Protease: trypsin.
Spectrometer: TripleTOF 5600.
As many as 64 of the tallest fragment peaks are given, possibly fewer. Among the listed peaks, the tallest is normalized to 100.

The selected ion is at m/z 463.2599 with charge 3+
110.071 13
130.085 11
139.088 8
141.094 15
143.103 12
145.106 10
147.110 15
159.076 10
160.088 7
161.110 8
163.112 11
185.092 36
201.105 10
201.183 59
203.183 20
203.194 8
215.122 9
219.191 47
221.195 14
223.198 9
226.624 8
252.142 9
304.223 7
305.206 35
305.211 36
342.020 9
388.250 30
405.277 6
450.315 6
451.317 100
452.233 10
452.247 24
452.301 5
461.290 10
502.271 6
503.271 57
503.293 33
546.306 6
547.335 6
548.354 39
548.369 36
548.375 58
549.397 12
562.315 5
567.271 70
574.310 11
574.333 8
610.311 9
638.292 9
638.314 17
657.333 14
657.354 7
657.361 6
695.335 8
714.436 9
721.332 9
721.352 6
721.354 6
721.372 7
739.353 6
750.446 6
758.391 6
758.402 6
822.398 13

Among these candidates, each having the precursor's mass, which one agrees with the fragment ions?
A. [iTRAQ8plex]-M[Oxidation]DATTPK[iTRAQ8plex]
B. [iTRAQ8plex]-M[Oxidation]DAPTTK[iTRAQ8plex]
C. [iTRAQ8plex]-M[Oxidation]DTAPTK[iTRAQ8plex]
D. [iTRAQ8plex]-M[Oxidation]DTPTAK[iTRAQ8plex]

A; [iTRAQ8plex]-M[Oxidation]DATTPK[iTRAQ8plex].

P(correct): 99%
Assigned peaks: y1 = 451.32; b2 = 567.27; y2 = 548.37; intact tag = 305.21; b1 = 452.25; b3 = 638.31; b5-H2O = 822.40; b3-CH4SO = 574.31; a3 = 610.31; b4 = 739.35; b4-H2O = 721.35